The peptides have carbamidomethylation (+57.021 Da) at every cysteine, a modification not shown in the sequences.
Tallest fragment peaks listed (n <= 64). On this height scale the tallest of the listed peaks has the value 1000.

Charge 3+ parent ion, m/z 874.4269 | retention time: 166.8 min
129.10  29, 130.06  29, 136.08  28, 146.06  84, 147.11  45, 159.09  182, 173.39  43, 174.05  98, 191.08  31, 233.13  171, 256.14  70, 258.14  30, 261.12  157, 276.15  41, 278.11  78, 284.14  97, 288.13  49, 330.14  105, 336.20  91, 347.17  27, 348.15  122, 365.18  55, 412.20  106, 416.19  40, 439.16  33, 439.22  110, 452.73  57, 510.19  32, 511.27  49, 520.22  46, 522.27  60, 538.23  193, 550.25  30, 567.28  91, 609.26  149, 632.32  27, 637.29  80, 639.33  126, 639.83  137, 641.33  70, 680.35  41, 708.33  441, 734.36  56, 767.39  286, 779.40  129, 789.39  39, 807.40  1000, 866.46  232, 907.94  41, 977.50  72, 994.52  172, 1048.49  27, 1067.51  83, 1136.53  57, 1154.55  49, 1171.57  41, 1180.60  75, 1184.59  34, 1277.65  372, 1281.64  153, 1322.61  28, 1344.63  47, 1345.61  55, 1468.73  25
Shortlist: {"VVHGEDAVPYSW(+3.99)PWQVSLQYEK": 0.90}
PTMs: oxidation to kynurenine on W12
Mass error: -0.4 ppm
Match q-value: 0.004
Observed mass: 2620.259 Da
Peak annotations:
807.40 → b8
708.33 → b7
1277.65 → y10
767.39 → y6
866.46 → y7
538.23 → int PYSW(+3.99)
159.09 → Imm-W
994.52 → y8
233.13 → int PY-CO
261.12 → int PY
639.83 → y10++ isotope
779.40 → a8
639.33 → y10++
348.15 → int PYS
439.22 → y3
412.20 → int PWQ
330.14 → int PYS-H2O
284.14 → y4++
567.28 → y4
336.20 → b3
1067.51 → b10
637.29 → b6
278.11 → int SW(+3.99)
1180.60 → y9
977.50 → y8-NH3
522.27 → b5
452.73 → b9++
1136.53 → b11-H2O
734.36 → y11++
288.13 → int W(+3.99)P
511.27 → int PWQV
1154.55 → b11
1344.63 → b12
147.11 → y1
907.94 → y14++
276.15 → y2
680.35 → y5
789.39 → b8-H2O
439.16 → int HGED
258.14 → y2-H2O
550.25 → y4-NH3
129.10 → y1-H2O
136.08 → Imm-Y

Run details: Proteolysis: trypsin. Instrument: Orbitrap Fusion, HCD.